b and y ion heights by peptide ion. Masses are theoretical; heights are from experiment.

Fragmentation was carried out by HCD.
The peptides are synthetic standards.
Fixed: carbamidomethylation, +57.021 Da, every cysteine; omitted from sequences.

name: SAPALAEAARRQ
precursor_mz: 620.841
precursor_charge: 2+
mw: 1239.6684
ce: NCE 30
ions:
  147.076: 18.4  # y1
  159.076: 7.1  # b2
  256.129: 7.1  # b3
  303.178: 8.2  # y2
  327.166: 16.3  # b4
  401.220: 2.0  # y7 2+
  440.250: 9.2  # b5
  457.762: 5.1  # y8 2+
  493.281: 6.1  # y9 2+
  511.287: 4.1  # b6
  541.807: 100.0  # y10 2+
  547.807: 58.2  # b11 2+
  577.325: 8.2  # y11 2+
  601.353: 14.3  # y5
  640.330: 7.1  # b7
  711.367: 2.0  # b8
  730.395: 4.1  # y6
  801.433: 8.2  # y7
  914.517: 3.1  # y8
  938.505: 5.1  # b10
  985.554: 2.0  # y9
  1082.607: 2.0  # y10

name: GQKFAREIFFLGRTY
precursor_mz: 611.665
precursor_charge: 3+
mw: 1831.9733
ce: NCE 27
ions:
  182.081: 3.2  # y1
  186.087: 25.3  # b2
  283.129: 2.1  # y2
  305.171: 4.2  # y5 2+
  314.182: 2.1  # b3
  344.698: 3.2  # b6 2+
  378.706: 5.3  # y6 2+
  409.219: 8.4  # b7 2+
  439.230: 2.1  # y3
  461.251: 5.3  # b4
  465.761: 25.3  # b8 2+
  496.251: 40.0  # y4
  532.288: 2.1  # b5
  539.296: 23.2  # b9 2+
  609.336: 40.0  # y5
  612.830: 20.0  # b10 2+
  651.354: 4.2  # y10 2+
  669.372: 11.6  # b11 2+
  686.872: 26.3  # y11 2+
  756.404: 37.9  # y6
  760.406: 100.0  # y12 2+
  817.432: 3.2  # b7
  824.454: 88.4  # y13 2+
  903.472: 25.3  # y7
  930.516: 6.3  # b8
  1016.556: 2.1  # y8
  1077.584: 4.2  # b9
  1145.599: 1.1  # y9
  1224.652: 2.1  # b10

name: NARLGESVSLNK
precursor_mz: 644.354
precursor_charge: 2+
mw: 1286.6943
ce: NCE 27
ions:
  147.113: 48.0  # y1
  261.156: 71.0  # y2
  342.188: 16.0  # b3
  374.240: 20.0  # y3
  457.738: 14.0  # b9 2+
  461.272: 36.0  # y4
  641.337: 23.0  # b6
  647.372: 21.0  # y6
  728.369: 19.0  # b7
  827.437: 61.0  # b8
  914.469: 60.0  # b9
  946.520: 19.0  # y9
  1027.553: 100.0  # b10
  1141.596: 54.0  # b11

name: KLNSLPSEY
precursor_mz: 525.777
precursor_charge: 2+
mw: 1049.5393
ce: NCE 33
ions:
  182.081: 100.0  # y1
  242.186: 3.0  # b2
  278.676: 1.0  # b5 2+
  311.124: 5.0  # y2
  356.229: 6.0  # b3
  398.156: 5.0  # y3
  443.261: 8.0  # b4
  495.209: 32.0  # y4
  556.345: 53.0  # b5
  608.293: 1.0  # y5
  653.398: 4.0  # b6
  740.430: 12.0  # b7
  869.473: 18.0  # b8

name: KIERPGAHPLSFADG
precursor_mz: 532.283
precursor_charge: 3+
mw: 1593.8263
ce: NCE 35
ions:
  191.066: 85.0  # y2
  242.186: 3.0  # b2
  262.103: 8.0  # y3
  371.229: 1.0  # b3
  445.254: 100.0  # b8 2+
  493.780: 31.0  # b9 2+
  527.330: 4.0  # b4
  550.322: 45.0  # b10 2+
  593.838: 56.0  # b11 2+
  667.372: 23.0  # b12 2+
  702.891: 19.0  # b13 2+
  752.441: 5.0  # b7
  760.404: 5.0  # b14 2+
  889.500: 31.0  # b8